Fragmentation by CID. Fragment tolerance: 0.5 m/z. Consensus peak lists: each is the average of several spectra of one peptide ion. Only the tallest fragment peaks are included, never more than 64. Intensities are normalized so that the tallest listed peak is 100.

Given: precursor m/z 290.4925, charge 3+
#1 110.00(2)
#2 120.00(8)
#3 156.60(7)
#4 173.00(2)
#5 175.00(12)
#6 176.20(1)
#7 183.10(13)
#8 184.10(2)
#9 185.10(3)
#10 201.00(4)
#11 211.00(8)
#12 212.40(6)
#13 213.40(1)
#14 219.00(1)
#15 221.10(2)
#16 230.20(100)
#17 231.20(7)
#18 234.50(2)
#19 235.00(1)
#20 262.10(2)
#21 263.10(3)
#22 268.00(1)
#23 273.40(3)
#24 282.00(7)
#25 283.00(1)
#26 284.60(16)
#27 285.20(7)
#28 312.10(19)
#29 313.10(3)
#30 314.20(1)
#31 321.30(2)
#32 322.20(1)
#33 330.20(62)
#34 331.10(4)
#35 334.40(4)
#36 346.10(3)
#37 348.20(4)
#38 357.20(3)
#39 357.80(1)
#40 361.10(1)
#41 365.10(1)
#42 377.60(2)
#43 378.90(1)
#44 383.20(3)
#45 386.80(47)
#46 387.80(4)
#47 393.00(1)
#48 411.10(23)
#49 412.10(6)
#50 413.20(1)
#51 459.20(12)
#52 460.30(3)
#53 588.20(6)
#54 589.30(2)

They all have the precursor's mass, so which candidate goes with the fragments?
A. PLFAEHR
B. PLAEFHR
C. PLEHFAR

The answer is PLAEFHR, option B.

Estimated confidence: firm
Labelled peaks: 230.20: y3++, 330.20: y5++, 386.80: y6++, 411.10: b4, 312.10: y2, 284.60: prec-H2O+++, 183.10: a2, 175.00: y1, 459.20: y3, 120.00: imm(F), 211.00: b2, 282.00: b3, 588.20: y4, 412.10: b4 M+1, 348.20: b6++, 460.30: y3 M+1, 589.30: y4 M+1